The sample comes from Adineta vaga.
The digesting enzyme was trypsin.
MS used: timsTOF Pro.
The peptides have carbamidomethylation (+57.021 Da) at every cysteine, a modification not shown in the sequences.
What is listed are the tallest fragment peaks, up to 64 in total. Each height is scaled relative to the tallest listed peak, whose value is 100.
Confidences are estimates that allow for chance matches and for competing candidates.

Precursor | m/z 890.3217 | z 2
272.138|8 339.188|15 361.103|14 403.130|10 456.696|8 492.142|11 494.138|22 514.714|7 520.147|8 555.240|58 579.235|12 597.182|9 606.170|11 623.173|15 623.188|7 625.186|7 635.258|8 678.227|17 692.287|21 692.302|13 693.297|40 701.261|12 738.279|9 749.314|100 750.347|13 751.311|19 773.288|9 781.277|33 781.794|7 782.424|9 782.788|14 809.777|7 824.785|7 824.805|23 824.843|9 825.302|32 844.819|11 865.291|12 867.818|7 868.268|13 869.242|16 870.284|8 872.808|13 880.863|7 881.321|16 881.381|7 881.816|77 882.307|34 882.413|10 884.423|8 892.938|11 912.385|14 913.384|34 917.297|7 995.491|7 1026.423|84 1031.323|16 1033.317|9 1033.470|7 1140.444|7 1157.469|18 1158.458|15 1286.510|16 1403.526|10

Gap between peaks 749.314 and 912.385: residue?
Gap of 163.071 observed, consistent with residue mass 163.063 for tyrosine (Y).

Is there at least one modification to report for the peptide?
No modification to report.

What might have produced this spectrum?
MSCDEMNYGHGCYR - almost certain

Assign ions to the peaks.
361.10: b3-H2O+ | 456.70: y7++ | 492.14: SCDE internal | 494.14: b4+ | 555.24: y4+ | 579.24: y9++ | 623.17: b5+ | 692.29: y5+ | 701.26: y11++ | 749.31: y6+ | 781.28: y12++ | 824.81: y13++ | 825.30: y13++ 13C | 868.27: b7+ | 881.32: p-H2O++ | 881.82: p-NH3++ | 912.39: y7+ | 1026.42: y8+ | 1031.32: b8+ | 1140.44: y9-NH3+ | 1157.47: y9+ | 1286.51: y10+

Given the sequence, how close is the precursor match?
The mass error is +1.1 ppm, as the calculated m/z is 890.3207.

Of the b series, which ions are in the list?
b4, b5, b7 and b8.

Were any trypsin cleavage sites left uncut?
Zero.

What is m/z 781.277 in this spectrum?
m/z 781.277 is assigned as y12++, that is, the last 12 residues (CDEMNYGHGCYR), charge 2+.